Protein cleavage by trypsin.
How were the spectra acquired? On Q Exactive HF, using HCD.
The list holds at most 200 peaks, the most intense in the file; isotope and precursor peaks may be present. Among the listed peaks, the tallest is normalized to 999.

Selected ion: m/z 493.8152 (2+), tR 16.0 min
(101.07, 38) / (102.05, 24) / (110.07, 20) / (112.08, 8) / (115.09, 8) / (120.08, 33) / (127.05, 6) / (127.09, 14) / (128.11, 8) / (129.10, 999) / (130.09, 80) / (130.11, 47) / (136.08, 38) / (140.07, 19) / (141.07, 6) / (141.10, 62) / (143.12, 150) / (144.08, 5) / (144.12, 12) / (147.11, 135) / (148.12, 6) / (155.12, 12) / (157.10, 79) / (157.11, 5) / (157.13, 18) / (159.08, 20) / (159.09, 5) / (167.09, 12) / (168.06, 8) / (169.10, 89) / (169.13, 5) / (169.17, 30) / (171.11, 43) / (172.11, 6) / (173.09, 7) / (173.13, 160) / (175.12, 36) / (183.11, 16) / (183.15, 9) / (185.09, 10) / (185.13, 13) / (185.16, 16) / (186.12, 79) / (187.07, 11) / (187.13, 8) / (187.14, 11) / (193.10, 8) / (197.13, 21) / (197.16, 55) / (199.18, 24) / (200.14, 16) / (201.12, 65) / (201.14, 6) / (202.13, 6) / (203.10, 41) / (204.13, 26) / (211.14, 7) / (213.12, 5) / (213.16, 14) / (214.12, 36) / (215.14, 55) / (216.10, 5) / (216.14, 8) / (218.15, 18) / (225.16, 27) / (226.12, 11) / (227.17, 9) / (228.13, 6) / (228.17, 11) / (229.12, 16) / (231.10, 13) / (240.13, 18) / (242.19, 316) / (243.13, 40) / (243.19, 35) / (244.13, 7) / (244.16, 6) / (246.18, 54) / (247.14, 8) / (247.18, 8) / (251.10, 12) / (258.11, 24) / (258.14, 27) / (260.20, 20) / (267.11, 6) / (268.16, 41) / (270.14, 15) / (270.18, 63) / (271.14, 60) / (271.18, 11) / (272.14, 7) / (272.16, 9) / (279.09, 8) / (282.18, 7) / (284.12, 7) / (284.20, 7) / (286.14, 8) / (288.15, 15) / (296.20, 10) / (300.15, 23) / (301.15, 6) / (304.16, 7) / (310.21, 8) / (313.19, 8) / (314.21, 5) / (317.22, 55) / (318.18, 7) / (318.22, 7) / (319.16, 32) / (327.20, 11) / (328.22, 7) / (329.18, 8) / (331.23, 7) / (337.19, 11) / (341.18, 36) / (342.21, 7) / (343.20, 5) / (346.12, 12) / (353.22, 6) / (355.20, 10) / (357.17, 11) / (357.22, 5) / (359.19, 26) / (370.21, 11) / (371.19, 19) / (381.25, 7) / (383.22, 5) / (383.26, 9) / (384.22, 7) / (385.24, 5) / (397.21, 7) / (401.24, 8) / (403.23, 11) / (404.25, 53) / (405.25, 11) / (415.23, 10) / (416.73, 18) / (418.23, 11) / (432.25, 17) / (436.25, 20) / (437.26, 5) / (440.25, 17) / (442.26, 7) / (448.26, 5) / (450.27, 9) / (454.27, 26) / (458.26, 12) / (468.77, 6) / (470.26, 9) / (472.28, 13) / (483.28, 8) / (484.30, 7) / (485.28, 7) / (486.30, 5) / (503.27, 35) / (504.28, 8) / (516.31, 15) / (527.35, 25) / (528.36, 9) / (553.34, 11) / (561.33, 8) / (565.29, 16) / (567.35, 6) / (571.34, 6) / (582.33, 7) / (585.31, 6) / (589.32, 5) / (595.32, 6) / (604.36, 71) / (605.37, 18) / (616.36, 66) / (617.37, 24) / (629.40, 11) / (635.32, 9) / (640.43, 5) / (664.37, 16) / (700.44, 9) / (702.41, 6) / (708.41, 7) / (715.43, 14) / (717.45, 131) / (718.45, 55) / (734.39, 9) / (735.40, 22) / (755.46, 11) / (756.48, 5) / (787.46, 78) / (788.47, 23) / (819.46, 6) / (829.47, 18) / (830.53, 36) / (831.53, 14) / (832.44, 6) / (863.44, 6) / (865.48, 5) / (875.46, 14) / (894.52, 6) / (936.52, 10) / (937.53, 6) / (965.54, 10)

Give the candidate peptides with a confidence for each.
[Carbamidomethyl]-VLITVSAVK
Assignment confidence: 0.90

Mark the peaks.
a1	129.10
y1-NH3	130.09
a1 M+1	130.11
internal SA-H2O	141.07
internal AV-CO	143.12
internal AV-CO M+1	144.12
y1	147.11
y1 M+1	148.12
b1	157.10
internal SA	159.08
internal AV	171.11
internal AV M+1	172.11
internal TV-CO	173.13
internal TV-H2O	183.11
internal IT-CO	187.14
internal IT-H2O	197.13
internal LI-CO	199.18
internal TV	201.12
internal TV M+1	202.13
internal IT	215.14
internal IT M+1	216.14
internal LI	227.17
y2-H2O	228.17
internal VSA-H2O	240.13
a2	242.19
a2 M+1	243.19
y2	246.18
y2 M+1	247.18
internal VSA	258.14
internal TVS-H2O	270.14
b2	270.18
b2 M+1	271.18
internal TVS	288.15
internal ITV-H2O	296.20
internal LIT-H2O	310.21
internal ITV	314.21
y3	317.22
y3 M+1	318.22
internal LIT	328.22
internal TVSA	359.19
b3	383.26
internal ITVS	401.24
y4	404.25
y4 M+1	405.25
y6	604.36
y6 M+1	605.37
y7	717.45
y7 M+1	718.45
y8	830.53
y8 M+1	831.53

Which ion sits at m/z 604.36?
Ion: y6. m/z: 604.36. Corresponds to the last 6 residues (TVSAVK), charge 1+.